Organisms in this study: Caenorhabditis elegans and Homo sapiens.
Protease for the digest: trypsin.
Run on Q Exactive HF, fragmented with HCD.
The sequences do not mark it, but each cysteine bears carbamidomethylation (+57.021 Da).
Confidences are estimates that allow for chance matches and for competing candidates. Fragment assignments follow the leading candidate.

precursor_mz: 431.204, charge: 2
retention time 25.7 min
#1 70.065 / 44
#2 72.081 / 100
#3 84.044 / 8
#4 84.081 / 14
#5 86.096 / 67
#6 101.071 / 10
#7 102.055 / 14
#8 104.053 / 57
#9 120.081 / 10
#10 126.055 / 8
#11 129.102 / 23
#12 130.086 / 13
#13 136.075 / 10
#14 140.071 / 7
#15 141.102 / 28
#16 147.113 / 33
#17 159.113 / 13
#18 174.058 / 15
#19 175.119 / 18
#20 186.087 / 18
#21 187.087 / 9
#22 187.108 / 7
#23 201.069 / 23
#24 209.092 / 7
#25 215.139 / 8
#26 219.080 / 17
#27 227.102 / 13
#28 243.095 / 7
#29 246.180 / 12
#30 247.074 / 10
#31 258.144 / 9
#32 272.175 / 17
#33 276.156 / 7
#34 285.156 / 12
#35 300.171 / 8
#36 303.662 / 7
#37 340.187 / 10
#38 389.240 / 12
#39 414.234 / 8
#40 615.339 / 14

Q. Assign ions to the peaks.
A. 147.11 (y1), 276.16 (y2), 389.24 (y3), 615.34 (y5), 247.07 (b2), 129.10 (y1-H2O), 130.09 (y1-NH3), 258.14 (y2-H2O), 219.08 (a2), 340.19 (PEL internal), 70.07 (P immonium), 84.04 (E-H2O immonium), 84.08 (K-NH3 immonium), 86.10 (L/I immonium), 102.06 (E immonium), 104.05 (M immonium)

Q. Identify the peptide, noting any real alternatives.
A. MDPELEK
Conf.: 0.95

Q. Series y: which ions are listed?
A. y1, y2, y3 and y5.